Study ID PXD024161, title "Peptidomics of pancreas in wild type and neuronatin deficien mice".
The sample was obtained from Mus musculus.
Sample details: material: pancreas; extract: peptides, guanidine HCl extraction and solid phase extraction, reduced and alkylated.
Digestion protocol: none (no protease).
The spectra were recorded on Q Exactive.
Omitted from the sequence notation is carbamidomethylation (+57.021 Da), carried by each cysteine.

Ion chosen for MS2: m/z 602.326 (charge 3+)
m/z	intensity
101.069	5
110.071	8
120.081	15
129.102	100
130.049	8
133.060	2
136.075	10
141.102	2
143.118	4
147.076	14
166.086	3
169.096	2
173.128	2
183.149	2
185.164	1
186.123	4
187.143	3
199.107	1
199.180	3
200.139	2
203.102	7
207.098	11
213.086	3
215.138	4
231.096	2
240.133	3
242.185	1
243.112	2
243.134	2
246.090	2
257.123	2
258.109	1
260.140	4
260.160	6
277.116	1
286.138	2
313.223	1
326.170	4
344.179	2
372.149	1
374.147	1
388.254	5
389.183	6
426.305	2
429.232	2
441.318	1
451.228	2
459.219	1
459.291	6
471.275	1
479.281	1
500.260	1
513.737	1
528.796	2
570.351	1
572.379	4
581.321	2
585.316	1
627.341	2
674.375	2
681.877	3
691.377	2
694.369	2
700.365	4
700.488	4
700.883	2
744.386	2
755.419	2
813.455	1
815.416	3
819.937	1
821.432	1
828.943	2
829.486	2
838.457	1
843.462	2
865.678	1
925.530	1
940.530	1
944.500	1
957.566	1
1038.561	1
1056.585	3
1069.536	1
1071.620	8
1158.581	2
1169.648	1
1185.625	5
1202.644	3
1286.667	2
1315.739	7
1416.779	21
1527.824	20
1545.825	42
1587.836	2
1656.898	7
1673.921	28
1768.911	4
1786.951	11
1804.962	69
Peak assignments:
101.07: immonium Q
130.05: y(1)-NH3+
147.08: y(1)+
243.11: b(2)-NH3+
243.13: y(2)-NH3+
260.14: b(2)+
260.16: y(2)+
313.22: internal KLA
326.17: internal ETI-H2O
344.18: internal ETI
372.15: internal NQE
374.15: internal MNQ
388.25: y(3)+
389.18: b(3)+
426.31: internal LAKL
441.32: internal KLAK
459.29: y(4)+
479.28: y(8)++
572.38: y(5)+
585.32: b(5)-H2O+
700.37: b(12)-H2O++
821.43: b(14)-NH3++
828.94: y(14)-NH3++
940.53: y(8)-NH3+
957.57: y(8)+
1071.62: y(9)+
1185.63: y(10)-NH3+
1202.64: y(10)+
1315.74: y(11)+
1416.78: y(12)+
1527.82: b(13)-H2O+
1545.83: b(13)+
1656.90: y(14)-NH3+
1673.92: y(14)+
1804.96: precursor+
Putative peptide: MKETIMNQEKLAKLQ
Confidence in the match: 99%
Modified residues: none
Theoretical neutral mass: 1803.9587 Da
Protein match: Transcription factor BTF3 (Btf3, Q64152)
Precursor neutral mass: 1803.956 Da